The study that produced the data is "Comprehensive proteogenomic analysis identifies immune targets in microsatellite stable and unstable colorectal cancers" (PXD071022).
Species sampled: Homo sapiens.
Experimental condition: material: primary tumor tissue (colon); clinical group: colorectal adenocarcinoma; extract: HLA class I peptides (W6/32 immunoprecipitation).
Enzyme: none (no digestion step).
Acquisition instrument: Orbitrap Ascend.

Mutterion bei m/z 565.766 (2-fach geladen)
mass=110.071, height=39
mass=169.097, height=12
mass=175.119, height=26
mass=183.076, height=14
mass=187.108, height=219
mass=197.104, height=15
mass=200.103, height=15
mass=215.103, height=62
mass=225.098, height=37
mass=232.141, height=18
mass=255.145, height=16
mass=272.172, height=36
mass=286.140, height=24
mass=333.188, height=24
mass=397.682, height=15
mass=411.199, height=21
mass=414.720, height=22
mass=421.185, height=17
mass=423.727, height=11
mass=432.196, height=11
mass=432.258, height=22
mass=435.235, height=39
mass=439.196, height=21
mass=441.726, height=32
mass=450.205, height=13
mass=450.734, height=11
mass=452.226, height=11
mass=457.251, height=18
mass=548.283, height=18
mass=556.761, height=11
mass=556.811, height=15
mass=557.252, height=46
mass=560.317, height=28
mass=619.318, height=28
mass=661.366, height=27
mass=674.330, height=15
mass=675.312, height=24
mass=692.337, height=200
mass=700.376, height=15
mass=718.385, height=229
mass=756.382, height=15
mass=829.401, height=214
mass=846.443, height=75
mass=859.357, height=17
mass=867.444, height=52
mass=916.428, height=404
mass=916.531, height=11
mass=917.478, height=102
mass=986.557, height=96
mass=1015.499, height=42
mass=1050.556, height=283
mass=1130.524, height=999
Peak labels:
m/z 110.071: immonium H
m/z 175.119: y1
m/z 187.108: a2
m/z 215.103: b2
m/z 255.145: y2-NH3
m/z 272.172: y2
m/z 411.199: a4
m/z 421.185: b4-H2O
m/z 435.235: y3
m/z 439.196: b4
m/z 450.205: y7-NH3 2+
m/z 452.226: int. VSHQ
m/z 556.761: prec-H2O 2+
m/z 557.252: prec-NH3 2+
m/z 674.330: y5-H2O
m/z 675.312: y5-NH3
m/z 692.337: y5
m/z 829.401: y6
m/z 859.357: b7
m/z 916.428: y7
m/z 1015.499: y8
m/z 1130.524: prec
Best match: DVSHQEYPR (almost certain, 99%)
Chemical formula: C48H71N15O17; Share of listed intensity explained: 66%; Bond coverage: 7 of 8; Source protein: HMG box-containing protein 1 (HBP1, O60381); Organism: Homo sapiens; Precursor neutral mass: 1129.517 Da; Residues whose order the peaks leave open: Q5-E6
Looks chimeric with: DVAQGTQVTGR (2+, m/z 566.29): y2 232.141, b3 286.140, y3 333.188, y4 432.258, y5 560.317, y6 661.366, y7 718.385, y8 846.443, y9 917.478